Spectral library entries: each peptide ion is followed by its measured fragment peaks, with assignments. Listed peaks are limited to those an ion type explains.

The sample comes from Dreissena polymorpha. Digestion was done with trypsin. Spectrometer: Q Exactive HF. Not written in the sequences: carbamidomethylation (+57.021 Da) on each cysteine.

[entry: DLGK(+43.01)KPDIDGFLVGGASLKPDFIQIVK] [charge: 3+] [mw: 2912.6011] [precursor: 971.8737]
# mass/charge INTENSITY Annotation
1 201.123 32 a2
2 229.120 29 b2
3 246.182 27 y2
4 286.140 22 b3
5 359.266 13 y3
6 441.201 14 int(PDID)
7 457.240 14 b4
8 487.325 16 y4
9 601.301 31 int(PDFIQ)
10 615.315 15 b11++
11 645.288 14 int(PDIDGF)
12 714.386 16 int(PDFIQI)
13 857.446 16 b17++
14 959.557 100 y8
15 1025.531 14 b9
16 1082.554 21 b10
17 1087.659 28 y9
18 1165.156 41 y22++
19 1287.759 18 y11
20 1472.846 57 y14
21 1571.917 27 y15
Confidence in the match: probable, 85%